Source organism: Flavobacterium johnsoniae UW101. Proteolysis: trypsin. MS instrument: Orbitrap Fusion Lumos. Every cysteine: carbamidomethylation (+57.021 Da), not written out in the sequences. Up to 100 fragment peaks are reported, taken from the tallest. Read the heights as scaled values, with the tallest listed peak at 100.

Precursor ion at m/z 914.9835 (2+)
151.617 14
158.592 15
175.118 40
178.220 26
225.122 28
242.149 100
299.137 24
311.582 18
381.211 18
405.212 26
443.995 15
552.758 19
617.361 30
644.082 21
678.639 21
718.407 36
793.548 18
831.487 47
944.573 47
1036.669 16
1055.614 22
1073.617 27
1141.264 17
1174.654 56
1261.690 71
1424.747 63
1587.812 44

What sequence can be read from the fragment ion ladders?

The precursor m/z of 914.9835 at charge 2+ translates to a neutral mass of 1827.952 Da.

The y series is read from the C-terminus and starts from water plus a proton (19.018):
y1 175.118: +156.100 = R
y ion 617.361: +442.243 = a gap (residues unknown)
y ion 718.407: +101.046 = T
y ion 831.487: +113.080 = L/I
y ion 944.573: +113.086 = L/I
y ion 1073.617: +129.044 = E
y ion 1174.654: +101.037 = T
y ion 1261.690: +87.036 = S
y ion 1424.747: +163.057 = Y
y ion 1587.812: +163.065 = Y
Step from the last y ion to MH+: 241.15 = a gap that could be L/I + Q

Reading the b ions from the N-terminus, with a proton (1.007) as the start:
b2 242.149: +241.142 = a gap that could be L/I + Q
b3 405.212: +163.063 = Y

Sequence with mass gaps: [241.142]YYSTELLT[442.243]R. L is written for L/I.

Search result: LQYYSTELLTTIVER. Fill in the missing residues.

241.142 = LQ (calculated 241.143)
442.243 = TIVE (calculated 442.243)
Peptide mass: 1827.962 Da (calculated).

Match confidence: 99%
Matched peaks: 242.149 (b2) | 1261.690 (y11) | 1424.747 (y12) | 1174.654 (y10) | 831.487 (y7) | 944.573 (y8) | 1587.812 (y13) | 175.118 (y1) | 718.407 (y6) | 617.361 (y5) | 225.122 (b2-NH3) | 1073.617 (y9) | 405.212 (b3) | 1055.614 (y9-H2O)